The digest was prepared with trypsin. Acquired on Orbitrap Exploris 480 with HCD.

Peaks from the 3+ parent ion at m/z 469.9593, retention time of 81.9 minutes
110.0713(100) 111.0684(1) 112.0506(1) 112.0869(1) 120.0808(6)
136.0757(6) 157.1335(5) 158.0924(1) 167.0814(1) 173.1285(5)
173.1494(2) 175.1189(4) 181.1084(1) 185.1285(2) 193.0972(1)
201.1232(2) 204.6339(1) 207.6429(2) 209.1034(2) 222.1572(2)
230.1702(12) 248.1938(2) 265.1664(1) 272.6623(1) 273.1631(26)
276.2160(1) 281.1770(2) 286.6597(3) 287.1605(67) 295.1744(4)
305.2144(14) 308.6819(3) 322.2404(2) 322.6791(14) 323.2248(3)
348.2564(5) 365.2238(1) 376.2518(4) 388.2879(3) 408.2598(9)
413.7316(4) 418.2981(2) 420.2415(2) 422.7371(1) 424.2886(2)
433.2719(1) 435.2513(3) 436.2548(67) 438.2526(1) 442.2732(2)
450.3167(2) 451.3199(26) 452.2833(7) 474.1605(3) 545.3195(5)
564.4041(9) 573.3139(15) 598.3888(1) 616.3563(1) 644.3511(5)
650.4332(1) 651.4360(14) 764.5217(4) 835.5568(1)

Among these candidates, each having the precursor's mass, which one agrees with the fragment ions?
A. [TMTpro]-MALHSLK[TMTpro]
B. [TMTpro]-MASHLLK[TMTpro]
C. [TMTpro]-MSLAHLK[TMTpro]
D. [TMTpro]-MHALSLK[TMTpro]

Answer: D ([TMTpro]-MHALSLK[TMTpro]). Match counts for b and y ions: 5 for A, 4 for B, 4 for C and 11 for D.

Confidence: 0.99
Annotated peaks: 110.0713 immonium H | 157.1335 AL-CO internal | 173.1285 LS-CO internal | 181.1084 HA-CO internal | 185.1285 AL internal | 201.1232 LS internal | 209.1034 HA internal | 287.1605 b_2++ | 305.2144 tag ion | 322.6791 b_3++ | 408.2598 a_1 | 413.7316 b_5-H2O++ | 422.7371 b_5++ | 436.2548 b_1 | 451.3199 y_1 | 545.3195 a_2 | 564.4041 y_2 | 573.3139 b_2 | 616.3563 a_3 | 644.3511 b_3 | 651.4360 y_3 | 764.5217 y_4 | 835.5568 y_5